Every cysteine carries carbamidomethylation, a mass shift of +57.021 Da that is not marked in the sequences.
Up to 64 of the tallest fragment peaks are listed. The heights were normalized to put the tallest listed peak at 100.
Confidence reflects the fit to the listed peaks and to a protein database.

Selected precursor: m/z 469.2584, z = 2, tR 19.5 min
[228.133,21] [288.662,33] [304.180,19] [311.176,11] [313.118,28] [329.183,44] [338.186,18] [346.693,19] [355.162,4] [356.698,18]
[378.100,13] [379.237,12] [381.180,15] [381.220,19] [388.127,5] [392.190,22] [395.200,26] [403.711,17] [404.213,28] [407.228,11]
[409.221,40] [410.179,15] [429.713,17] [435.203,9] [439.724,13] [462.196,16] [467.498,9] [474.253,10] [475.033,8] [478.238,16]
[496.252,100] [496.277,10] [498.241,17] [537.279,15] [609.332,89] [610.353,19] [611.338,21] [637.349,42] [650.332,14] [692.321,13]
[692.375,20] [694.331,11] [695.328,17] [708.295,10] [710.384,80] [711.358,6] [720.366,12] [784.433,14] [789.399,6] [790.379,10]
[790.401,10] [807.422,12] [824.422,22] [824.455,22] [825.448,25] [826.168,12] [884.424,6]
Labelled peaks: 338.186 is y2 | 409.221 is y3 | 496.252 is y4 | 609.332 is y5 | 710.384 is y6 | 824.422 is y7 | 228.133 is b2 | 329.183 is b3 | 392.190 is y3-NH3 | 478.238 is y4-H2O | 692.375 is y6-H2O | 346.693 is y6-H2O^2 | 403.711 is y7-H2O^2 | 311.176 is b3-H2O
Shortlist: {"LNTISAYR": "99%"}
PTMs: none
Elemental formula: C41H68N12O13
Theoretical neutral mass: 936.5029 Da
From protein: Hypothetical 7-alpha-hydroxysteroid dehydrogenase (BruAb1_1605, Q57BQ6)
Protein positions: 122-129
Species: Brucella abortus
Neutral mass: 936.502 Da
Stretches of unproven order: Y7-R8

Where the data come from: This sample is of Brucella abortus origin. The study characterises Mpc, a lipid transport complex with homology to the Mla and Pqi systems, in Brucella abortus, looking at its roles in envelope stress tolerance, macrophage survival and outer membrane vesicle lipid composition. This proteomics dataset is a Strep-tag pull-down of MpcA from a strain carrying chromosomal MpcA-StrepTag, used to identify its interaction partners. Proteins were subjected to digestion with trypsin. Note that the instrument was timsTOF Pro.